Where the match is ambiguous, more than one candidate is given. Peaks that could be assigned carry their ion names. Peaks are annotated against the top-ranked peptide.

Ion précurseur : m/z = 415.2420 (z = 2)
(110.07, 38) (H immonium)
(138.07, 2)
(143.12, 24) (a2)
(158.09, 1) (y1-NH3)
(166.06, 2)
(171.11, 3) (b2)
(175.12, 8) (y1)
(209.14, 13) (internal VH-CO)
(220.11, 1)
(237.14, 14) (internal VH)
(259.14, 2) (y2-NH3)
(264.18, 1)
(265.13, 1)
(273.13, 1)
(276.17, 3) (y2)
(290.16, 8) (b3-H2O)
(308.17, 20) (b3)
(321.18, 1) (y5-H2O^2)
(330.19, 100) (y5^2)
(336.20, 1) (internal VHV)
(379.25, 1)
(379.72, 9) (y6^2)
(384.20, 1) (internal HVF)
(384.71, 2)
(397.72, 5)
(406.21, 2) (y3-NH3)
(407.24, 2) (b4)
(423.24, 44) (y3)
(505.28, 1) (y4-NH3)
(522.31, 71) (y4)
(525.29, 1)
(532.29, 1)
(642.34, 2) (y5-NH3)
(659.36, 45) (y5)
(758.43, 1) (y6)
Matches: {"AVHVFTR": "very high, 99%"}
Chemical formula: C38H60N12O9 | Theoretical neutral mass: 828.4606 Da | Precursor mass error: +10.6 ppm | Intensity explained: 96% | Source protein: Nigerythrin (ngr, P30820) | Protein's organism: Nitratidesulfovibrio vulgaris | Neutral mass: 828.469 Da | Order not shown by the fragments: none

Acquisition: The study covers Nitratidesulfovibrio vulgaris str. Hildenborough and Methanococcus maripaludis S2. Sample details: material: whole cells; medium: CCMA medium, anaerobic, 37 °C; time: stationary phase. For digestion, trypsin was used. Instrument used: Orbitrap Exploris 480. Fragmentation used: HCD.